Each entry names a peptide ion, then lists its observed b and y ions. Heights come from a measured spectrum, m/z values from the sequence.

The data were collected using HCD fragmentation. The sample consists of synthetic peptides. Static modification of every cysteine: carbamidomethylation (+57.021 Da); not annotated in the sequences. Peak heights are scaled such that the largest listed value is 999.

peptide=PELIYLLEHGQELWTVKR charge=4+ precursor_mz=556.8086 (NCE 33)
175.119	277	y(1)
201.645	29	y(3) 2+
227.103	889	b(2)
252.169	132	y(4) 2+
303.214	160	y(2)
340.187	592	b(3)
345.208	192	y(5) 2+
401.750	151	y(6) 2+
402.282	369	y(3)
418.563	218	y(10) 3+
453.271	230	b(4)
499.272	34	y(12) 3+
503.330	999	y(4)
536.967	45	y(13) 3+
554.805	38	b(9) 2+
558.812	205	y(9) 2+
583.316	47	b(10) 2+
591.321	138	y(14) 3+
616.334	273	b(5)
627.341	656	y(10) 2+
629.016	108	y(15) 3+
647.346	133	b(11) 2+
666.711	75	y(16) 3+
689.409	649	y(5)
691.862	239	y(11) 2+
709.725	39	y(17) 3+
711.867	406	b(12) 2+
729.418	248	b(6)
748.404	542	y(12) 2+
804.946	510	y(13) 2+
842.502	56	b(7)
886.478	998	y(14) 2+
931.536	117	y(7)
943.020	177	y(15) 2+
1059.595	77	y(8)
1116.616	214	y(9)
1253.675	77	y(10)
1293.684	42	b(11)
1382.718	36	y(11)
1422.726	61	b(12)

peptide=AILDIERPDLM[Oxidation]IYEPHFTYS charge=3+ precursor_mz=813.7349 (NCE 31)
185.128	999	b(2)
269.113	118	y(2)
298.213	125	b(3)
370.161	22	y(3)
413.239	211	b(4)
517.229	47	y(4)
654.288	108	y(5)
751.341	664	y(6)
811.467	78	b(7)
814.869	52	y(13) 2+
880.384	122	y(7)
892.919	53	y(14) 2+
957.441	87	y(15) 2+
961.988	77	b(16) 2+
1013.983	122	y(16) 2+
1023.547	103	b(9)
1035.522	77	b(17) 2+
1043.447	143	y(8)
1071.496	193	y(17) 2+
1128.038	321	y(18) 2+
1136.631	45	b(10)
1156.531	79	y(9)
1283.666	64	b(11)
1303.566	29	y(10)

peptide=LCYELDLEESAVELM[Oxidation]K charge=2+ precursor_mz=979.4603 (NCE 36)
147.113	81	y(1)
274.122	999	b(2)
294.148	326	y(2)
407.232	271	y(3)
437.185	187	b(3)
536.275	269	y(4)
566.228	171	b(4)
635.343	111	y(5)
679.312	16	b(5)
706.380	75	y(6)
793.412	92	y(7)
922.455	51	y(8)
1051.498	62	y(9)
1164.582	34	y(10)
1279.609	45	y(11)
1392.693	37	y(12)